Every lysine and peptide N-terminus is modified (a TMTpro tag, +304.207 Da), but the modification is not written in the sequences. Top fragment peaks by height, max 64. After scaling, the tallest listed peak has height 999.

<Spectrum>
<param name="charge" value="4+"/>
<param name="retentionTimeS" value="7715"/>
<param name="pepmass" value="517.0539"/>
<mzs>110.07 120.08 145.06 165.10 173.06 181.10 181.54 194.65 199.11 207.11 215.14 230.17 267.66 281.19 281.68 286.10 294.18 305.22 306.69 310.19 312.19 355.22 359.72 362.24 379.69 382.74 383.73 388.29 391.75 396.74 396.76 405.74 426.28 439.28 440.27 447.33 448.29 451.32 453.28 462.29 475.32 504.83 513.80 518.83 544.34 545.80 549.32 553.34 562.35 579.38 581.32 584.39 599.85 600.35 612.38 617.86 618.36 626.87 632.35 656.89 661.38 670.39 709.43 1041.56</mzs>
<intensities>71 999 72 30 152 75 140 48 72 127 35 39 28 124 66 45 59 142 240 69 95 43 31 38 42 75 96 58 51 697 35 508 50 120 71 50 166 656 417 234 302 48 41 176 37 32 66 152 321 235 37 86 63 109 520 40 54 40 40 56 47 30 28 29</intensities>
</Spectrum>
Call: GIHPTIISESFQK
Confidence: 0.99
Next best: n/a
Molecular formula: C82[13C]14H155N19[15N]4O26 | Precursor mass error: +0.0 ppm | Bond coverage: 11 of 12 | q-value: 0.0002 | Protein match: T-complex protein 1 subunit delta (Cct4, P80315) | Protein positions: 127-139 | Taxon: Mus musculus
Fragment assignments: 451.32 (y1) | 579.38 (y2) | 362.24 (b1) | 475.32 (b2) | 612.38 (b3) | 306.69 (b3^2) | 709.43 (b4) | 355.22 (b4^2) | 405.74 (b5^2) | 462.29 (b6^2) | 518.83 (b7^2) | 626.87 (b9^2) | 670.39 (b10^2) | 281.68 (y2-NH3^2) | 396.74 (b5-H2O^2) | 453.28 (b6-H2O^2) | 553.34 (b8-H2O^2) | 617.86 (b9-H2O^2) | 661.38 (b10-H2O^2) | 447.33 (a2) | 584.39 (a3) | 181.10 (internal PT-H2O) | 199.11 (internal PT) | 215.14 (internal TI) | 294.18 (internal PTI-H2O) | 312.19 (internal PTI) | 110.07 (immonium H) | 120.08 (immonium F) | 305.22 (tag ion) | 618.36 (b9-H2O^2 isotope)

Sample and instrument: Material from Mus musculus was analysed. Experimental condition: strain: Ts65Dn x B6C3F1 offspring; material: cerebral cortex synaptic fraction; extract: Triton-insoluble synaptic fraction. Protease used: trypsin. Instrument for these spectra: Orbitrap Fusion.